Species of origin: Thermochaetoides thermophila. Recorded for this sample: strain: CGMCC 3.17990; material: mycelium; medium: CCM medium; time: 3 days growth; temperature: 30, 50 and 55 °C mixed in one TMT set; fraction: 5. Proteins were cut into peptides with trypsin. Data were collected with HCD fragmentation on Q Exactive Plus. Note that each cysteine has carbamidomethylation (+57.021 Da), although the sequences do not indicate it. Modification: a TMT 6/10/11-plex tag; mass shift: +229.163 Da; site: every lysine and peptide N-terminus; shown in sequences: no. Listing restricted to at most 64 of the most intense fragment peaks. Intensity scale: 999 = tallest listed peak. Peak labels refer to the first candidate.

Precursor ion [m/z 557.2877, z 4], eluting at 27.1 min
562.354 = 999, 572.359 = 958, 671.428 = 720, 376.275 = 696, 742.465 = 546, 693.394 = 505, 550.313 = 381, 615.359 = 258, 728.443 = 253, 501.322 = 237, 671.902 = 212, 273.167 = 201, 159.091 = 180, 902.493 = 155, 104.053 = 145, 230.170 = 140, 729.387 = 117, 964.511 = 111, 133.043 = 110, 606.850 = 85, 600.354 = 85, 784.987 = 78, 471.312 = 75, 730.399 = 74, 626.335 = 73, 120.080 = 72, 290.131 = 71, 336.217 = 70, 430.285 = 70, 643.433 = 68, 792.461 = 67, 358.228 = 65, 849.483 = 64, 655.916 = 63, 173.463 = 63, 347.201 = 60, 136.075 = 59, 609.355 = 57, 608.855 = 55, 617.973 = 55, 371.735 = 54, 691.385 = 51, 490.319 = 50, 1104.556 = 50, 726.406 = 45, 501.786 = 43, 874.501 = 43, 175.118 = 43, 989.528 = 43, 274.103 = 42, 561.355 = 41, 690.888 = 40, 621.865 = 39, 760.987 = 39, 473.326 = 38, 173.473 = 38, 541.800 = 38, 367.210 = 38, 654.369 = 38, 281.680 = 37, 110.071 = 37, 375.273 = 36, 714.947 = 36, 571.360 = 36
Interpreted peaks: 376.275 y(1) +K, 562.354 y(2) +W, 281.680 y(2)++, 693.394 y(3) +M, 347.201 y(3)++, 792.461 y(4) +V, 849.483 y(5) +G, 964.511 y(6) +N(+0.98), 430.285 b(2) +SL, 501.322 b(3) +A, 572.359 b(4) +A, 671.428 b(5) +V, 742.465 b(6) +A, 902.493 b(7) +C, 989.528 b(8) +S, 1104.556 b(9) +D, 273.167 y(2)-NH3++, 473.326 a(3), 643.433 a(5), 874.501 a(7), 274.103 internal DGT, 104.053 immonium M, 133.043 immonium C(cam), 159.091 immonium W, 230.170 whole tag
Leading candidate: SLAAVACSDGTN(+0.98)GVMWK
Confidence: 0.98
Could also be: none in contention
Modifications: deamidation on N12
Calculated monoisotopic mass: 2225.1226 Da
Matched intensity: 67%
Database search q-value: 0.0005
Protein: Uncharacterized protein (CTHT_0068470, G0SH28)
Protein positions: 33-49
Organism: Chaetomium thermophilum
Measured neutral mass: 2225.122 Da
Residues whose order the peaks leave open: S1-L2, G10-T11